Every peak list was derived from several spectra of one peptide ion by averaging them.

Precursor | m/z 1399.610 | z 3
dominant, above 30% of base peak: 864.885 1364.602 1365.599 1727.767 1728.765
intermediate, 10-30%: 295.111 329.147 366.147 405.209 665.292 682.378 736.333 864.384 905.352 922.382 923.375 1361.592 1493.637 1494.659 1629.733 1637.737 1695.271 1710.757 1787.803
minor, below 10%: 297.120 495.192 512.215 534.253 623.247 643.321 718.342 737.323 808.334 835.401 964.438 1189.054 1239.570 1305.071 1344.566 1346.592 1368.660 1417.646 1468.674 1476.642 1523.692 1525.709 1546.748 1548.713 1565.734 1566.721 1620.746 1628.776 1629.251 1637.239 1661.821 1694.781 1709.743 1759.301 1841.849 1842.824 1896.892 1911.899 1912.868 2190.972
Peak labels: 405.21 -> y4, 534.25 -> y5 +E, 665.29 -> y6 +M, 736.33 -> y7 +A, 835.40 -> y8 +V, 964.44 -> y9 +E, 1364.60 -> y13, 1493.64 -> y14 +E, 1727.77 -> y16 +PH, 864.38 -> y16++, 1911.90 -> y18 +AI, 1361.59 -> y24++, 1637.74 -> y29++, 1695.27 -> y30++ +N(+0.98), 1759.30 -> y32++ +GA, 1787.80 -> y33++ +G, 295.11 -> b2 +MY, 366.15 -> b3 +A, 495.19 -> b4 +E, 623.25 -> b5 +Q, 808.33 -> b8 +GGA, 923.38 -> b9 +N(+0.98), 1346.59 -> y13-H2O, 1476.64 -> y14-NH3, 1709.74 -> y16-H2O, 1710.76 -> y16-NH3, 1629.25 -> y29-NH3++, 1842.82 -> y34-H2O++, 905.35 -> b9-H2O, 1344.57 -> b13-H2O, 329.15 -> int(AEQ), 864.89 -> y16++ isotope, 1365.60 -> y13 isotope, 1494.66 -> y14 isotope, 1629.73 -> y29-NH3++ isotope, 1728.77 -> y16 isotope
Sequence: MYAEQGGAN(+0.98)PDQVLN(+0.98)MTWNYAIPHEPSSEEVAMESNGK (45%); MYAEQGGAN(+0.98)PDQVLNMTWN(+0.98)YAIPHEPSSEEVAMESNGK (40%); something else (15%)
Protein: Formate dehydrogenase-O major subunit (fdoG, P32176)
Protein's organism: Escherichia coli

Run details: Source species: Escherichia coli. Ion dissociation was performed by HCD.